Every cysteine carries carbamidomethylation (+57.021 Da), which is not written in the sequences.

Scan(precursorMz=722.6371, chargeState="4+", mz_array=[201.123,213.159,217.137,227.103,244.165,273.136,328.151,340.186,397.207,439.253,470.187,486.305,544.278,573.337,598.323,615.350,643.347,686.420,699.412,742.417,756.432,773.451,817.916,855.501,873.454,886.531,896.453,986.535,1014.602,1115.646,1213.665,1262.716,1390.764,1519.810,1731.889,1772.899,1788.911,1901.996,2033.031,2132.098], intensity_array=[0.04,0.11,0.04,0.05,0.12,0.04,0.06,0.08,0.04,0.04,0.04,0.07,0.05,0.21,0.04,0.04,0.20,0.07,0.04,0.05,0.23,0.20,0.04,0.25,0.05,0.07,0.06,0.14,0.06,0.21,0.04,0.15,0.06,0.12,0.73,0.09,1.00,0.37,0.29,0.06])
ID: VIFGPELVMLGPDEQFTQLSISGGKPK
ID confidence: confident, 99%
Mods: none | Matched intensity: 91% | Bond coverage: 19 of 26 | Measured neutral mass: 2886.519 Da
Identified fragments: y17 1788.911; y16 1731.889; y18 1901.996; y19 2033.031; b8 855.501; b7 756.432; y11 1115.646; y6 573.337; b6 643.347; y8 773.451; y12 1262.716; b9 986.535; y2 244.165; y14 1519.810; b2 213.159; b16 1772.899; internal PEL 340.186; y5 486.305; y7 686.420; y9 886.531; y20 2132.098; y10 1014.602; y13 1390.764; internal PE 227.103; internal LS 201.123; internal GPEL 397.207; internal PELV 439.253; y15++ 817.916; internal PDEQ 470.187; a6 615.350

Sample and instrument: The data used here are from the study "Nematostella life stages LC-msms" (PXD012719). The sample was obtained from Nematostella vectensis. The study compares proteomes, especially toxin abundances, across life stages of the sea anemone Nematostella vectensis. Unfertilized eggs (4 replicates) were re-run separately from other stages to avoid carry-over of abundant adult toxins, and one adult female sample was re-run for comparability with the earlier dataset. Eggs dejellied with cysteine; lysis in 8 M urea/ammonium bicarbonate, DTT/iodoacetamide, trypsin digestion, C18 StageTip desalting; nanoUHPLC 180-min gradient on 50 cm PepMap C18, Q Exactive Plus, data-dependent top-15 HCD. The protein sample was treated with trypsin for digestion. Processing: isotope clusters collapsed and converted to charge 1; other peaks left as measured.